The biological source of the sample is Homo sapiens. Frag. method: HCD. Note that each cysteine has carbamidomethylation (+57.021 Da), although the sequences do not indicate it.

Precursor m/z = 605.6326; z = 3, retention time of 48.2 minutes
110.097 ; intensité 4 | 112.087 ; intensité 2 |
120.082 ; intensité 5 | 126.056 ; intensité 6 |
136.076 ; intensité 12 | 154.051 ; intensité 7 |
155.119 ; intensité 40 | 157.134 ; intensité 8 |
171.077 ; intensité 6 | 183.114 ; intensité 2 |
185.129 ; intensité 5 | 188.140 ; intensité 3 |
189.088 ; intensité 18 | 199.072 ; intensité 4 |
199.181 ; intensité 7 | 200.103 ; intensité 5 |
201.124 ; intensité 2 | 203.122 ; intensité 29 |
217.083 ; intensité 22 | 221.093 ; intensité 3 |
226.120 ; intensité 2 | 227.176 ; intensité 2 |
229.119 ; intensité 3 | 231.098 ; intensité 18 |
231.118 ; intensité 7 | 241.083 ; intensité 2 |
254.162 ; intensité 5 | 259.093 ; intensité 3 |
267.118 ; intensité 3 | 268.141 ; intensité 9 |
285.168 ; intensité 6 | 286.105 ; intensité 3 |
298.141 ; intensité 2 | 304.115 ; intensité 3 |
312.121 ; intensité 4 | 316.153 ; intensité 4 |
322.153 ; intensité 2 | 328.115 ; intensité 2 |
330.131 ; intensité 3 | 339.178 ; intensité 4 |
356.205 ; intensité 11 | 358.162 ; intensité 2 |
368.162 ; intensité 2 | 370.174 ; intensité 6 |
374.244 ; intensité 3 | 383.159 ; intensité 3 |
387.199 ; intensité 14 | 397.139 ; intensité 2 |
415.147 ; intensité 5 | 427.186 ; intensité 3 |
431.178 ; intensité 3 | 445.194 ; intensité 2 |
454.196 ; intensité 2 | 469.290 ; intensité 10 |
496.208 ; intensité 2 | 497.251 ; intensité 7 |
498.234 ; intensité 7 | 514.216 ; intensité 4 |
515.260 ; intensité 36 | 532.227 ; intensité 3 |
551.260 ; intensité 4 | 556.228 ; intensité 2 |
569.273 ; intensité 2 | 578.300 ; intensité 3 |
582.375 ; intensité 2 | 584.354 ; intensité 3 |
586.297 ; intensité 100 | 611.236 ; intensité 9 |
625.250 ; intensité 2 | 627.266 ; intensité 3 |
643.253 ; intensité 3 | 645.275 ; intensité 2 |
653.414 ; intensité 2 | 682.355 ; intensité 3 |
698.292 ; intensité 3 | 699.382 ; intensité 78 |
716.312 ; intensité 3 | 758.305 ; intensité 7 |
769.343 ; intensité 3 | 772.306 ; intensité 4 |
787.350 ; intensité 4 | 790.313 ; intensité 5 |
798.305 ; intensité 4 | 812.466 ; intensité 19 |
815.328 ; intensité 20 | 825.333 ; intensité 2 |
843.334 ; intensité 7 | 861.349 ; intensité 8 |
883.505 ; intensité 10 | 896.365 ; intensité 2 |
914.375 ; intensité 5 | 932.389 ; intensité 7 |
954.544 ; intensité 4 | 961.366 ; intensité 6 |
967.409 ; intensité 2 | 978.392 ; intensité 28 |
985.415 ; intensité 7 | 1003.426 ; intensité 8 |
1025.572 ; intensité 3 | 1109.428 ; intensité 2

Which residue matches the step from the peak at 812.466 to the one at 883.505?
For a gap of 71.039, the match is alanine (A), with residue mass 71.037.

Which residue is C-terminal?
Aspartate, D.

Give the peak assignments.
m/z 231.098: y2
m/z 387.199: y3
m/z 515.260: y4
m/z 586.297: y5
m/z 699.382: y6
m/z 812.466: y7
m/z 883.505: y8
m/z 954.544: y9
m/z 1025.572: y10
m/z 217.083: b2
m/z 304.115: b3
m/z 532.227: b5
m/z 790.313: b7
m/z 861.349: b8
m/z 932.389: b9
m/z 1003.426: b10
m/z 370.174: y3-NH3
m/z 497.251: y4-H2O
m/z 498.234: y4-NH3
m/z 569.273: y5-NH3
m/z 682.355: y6-NH3
m/z 199.072: b2-H2O
m/z 286.105: b3-H2O
m/z 415.147: b4-H2O
m/z 514.216: b5-H2O
m/z 643.253: b6-H2O
m/z 772.306: b7-H2O
m/z 843.334: b8-H2O
m/z 914.375: b9-H2O
m/z 985.415: b10-H2O
m/z 189.088: a2
m/z 157.134: int AI-CO
m/z 185.129: int AI
m/z 199.181: int II-CO
m/z 200.103: int AQ
m/z 201.124: int EV-CO
m/z 227.176: int II
m/z 229.119: int EV
m/z 241.083: int EE-H2O
m/z 254.162: int RP
m/z 259.093: int EE
m/z 285.168: int QR
m/z 298.141: int SEV-H2O
m/z 312.121: int EEA-H2O
m/z 316.153: int SEV
m/z 330.131: int EEA
m/z 356.205: int AQR
m/z 358.162: int EVE
m/z 445.194: int ESEV
m/z 469.290: int IAQR
m/z 112.087: immonium R-NH3

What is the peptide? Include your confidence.
SESEVEEAAAIIAQRPD (99%)

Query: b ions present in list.
b2, b3, b5, b7, b8, b9 and b10.

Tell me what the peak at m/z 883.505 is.
The signal at m/z 883.505 is annotated y8: the last 8 residues (AIIAQRPD), charge 1+.

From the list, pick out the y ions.
y2, y3, y4, y5, y6, y7, y8, y9 and y10.